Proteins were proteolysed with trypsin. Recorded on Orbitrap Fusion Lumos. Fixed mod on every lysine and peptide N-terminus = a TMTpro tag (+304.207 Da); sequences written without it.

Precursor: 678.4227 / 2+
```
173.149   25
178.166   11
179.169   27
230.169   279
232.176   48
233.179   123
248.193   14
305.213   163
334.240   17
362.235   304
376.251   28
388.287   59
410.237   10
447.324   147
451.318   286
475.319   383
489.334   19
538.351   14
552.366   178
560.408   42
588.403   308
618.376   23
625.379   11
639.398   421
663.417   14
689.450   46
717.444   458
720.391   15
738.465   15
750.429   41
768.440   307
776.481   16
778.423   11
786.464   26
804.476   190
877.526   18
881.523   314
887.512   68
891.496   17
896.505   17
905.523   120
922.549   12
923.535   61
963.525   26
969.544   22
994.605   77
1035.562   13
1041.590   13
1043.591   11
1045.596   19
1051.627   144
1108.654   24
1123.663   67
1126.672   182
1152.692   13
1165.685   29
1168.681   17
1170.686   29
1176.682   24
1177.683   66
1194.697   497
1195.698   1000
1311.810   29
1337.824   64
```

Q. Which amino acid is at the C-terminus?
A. K (lysine).

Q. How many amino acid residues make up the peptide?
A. The peptide has 7 residues.

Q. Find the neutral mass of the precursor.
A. 1354.831 Da, found by subtracting 1.00728 from the m/z and multiplying the difference by 2.

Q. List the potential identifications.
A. GILESTK - very high, 99%

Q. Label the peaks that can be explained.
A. 305.21 -> tag ion | 334.24 -> a1+ | 362.24 -> b1+ | 447.32 -> a2+ | 451.32 -> y1+ | 475.32 -> b2+ | 552.37 -> y2+ | 560.41 -> a3+ | 588.40 -> b3+ | 639.40 -> y3+ | 689.45 -> a4+ | 717.44 -> b4+ | 750.43 -> y4-H2O+ | 768.44 -> y4+ | 776.48 -> a5+ | 786.46 -> b5-H2O+ | 804.48 -> b5+ | 877.53 -> a6+ | 881.52 -> y5+ | 887.51 -> b6-H2O+ | 905.52 -> b6+ | 994.61 -> y6+

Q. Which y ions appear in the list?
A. y1, y2, y3, y4, y5 and y6.